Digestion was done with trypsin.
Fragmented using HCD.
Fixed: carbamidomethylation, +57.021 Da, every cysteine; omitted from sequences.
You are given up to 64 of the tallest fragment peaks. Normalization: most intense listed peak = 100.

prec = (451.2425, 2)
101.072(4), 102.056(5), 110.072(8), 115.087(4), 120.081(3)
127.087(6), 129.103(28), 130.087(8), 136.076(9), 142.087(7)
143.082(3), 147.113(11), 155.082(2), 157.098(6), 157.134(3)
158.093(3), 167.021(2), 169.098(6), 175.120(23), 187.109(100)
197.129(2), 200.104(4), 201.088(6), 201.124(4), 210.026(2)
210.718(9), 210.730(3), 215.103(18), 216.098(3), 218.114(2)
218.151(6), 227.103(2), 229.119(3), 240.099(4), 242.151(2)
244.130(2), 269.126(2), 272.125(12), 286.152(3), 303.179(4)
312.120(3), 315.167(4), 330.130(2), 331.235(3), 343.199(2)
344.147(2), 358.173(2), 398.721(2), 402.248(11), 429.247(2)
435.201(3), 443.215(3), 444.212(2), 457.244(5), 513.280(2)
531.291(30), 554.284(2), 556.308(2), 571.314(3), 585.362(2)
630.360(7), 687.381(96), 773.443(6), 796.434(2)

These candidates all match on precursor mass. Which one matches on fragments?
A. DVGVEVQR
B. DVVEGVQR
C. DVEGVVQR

A = DVGVEVQR. Ion types: b and y; matched: 8 for A, 6 for B and 6 for C.

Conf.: almost certain
Matched peaks: [(101.072, "imm(Q)"), (102.056, "imm(E)"), (129.103, "int. VG-CO"), (157.098, "int. VG"), (158.093, "y1-NH3"), (175.120, "y1"), (187.109, "a2"), (201.124, "int. VE-CO"), (215.103, "b2"), (229.119, "int. VE"), (244.130, "a3"), (272.125, "b3"), (286.152, "y2-NH3"), (303.179, "y2"), (402.248, "y3"), (513.280, "y4-H2O"), (531.291, "y4"), (630.360, "y5"), (687.381, "y6")]